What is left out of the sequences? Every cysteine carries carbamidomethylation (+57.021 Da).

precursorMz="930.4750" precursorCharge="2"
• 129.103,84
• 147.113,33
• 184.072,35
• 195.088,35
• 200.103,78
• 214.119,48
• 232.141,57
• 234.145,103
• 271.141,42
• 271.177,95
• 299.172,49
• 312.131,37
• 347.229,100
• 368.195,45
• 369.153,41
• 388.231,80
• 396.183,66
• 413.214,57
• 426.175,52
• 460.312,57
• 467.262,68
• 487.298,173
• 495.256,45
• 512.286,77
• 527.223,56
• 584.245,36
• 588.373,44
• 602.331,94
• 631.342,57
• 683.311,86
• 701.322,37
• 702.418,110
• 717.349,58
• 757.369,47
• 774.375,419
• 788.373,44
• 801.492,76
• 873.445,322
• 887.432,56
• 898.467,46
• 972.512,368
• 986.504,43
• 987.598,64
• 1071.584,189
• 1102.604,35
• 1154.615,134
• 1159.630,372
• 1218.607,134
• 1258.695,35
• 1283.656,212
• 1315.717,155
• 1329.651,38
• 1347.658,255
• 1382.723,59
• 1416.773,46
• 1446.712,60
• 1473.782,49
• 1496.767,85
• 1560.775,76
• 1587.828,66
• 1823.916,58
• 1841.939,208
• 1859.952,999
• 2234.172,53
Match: GSGAGGGTGVGDSVVNQLLSK, probability 0.99
PTMs: none
Chemical formula: C76H130N24O30
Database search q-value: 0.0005
Residues whose order the peaks leave open: G1-A4, S13-V14
Identified fragments:
mz,ion
129.10,y1-H2O+
147.11,y1+
184.07,b3-H2O+
214.12,int. GVG
234.15,y2+
312.13,b5-H2O+
347.23,y3+
369.15,b6-H2O+
426.18,b7-H2O+
460.31,y4+
527.22,b8-H2O+
584.25,b9-H2O+
588.37,y5+
683.31,b10-H2O+
701.32,b10+
702.42,y6+
801.49,y7+
987.60,y9+
1102.60,y10+
1159.63,y11+
1258.70,y12+
1315.72,y13+
1416.77,y14+
1473.78,y15+
1587.83,y17+
1859.95,precursor+
Likely interfering peptide: AAGVNVEM(ox)VVVGDDVGVGR (2+), giving b3+ 200.10, y2+ 232.14, b4+ 299.17, y4+ 388.23, b5+ 413.21, y5+ 487.30, b6+ 512.29, y7+ 717.35, y8+ 774.38, y9+ 873.45, b9+ 887.43, y10+ 972.51, b10+ 986.50, y11+ 1071.58, y12+ 1218.61, y13+ 1347.66, y15+ 1560.78

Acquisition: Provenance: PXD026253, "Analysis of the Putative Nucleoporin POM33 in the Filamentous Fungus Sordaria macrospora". In terms of species, the sample is from Sordaria macrospora. Protease for the digest: trypsin. Spectra from Q Exactive HF. Multiply charged fragments may be listed at their singly charged m/z, since the data were charge-deconvoluted.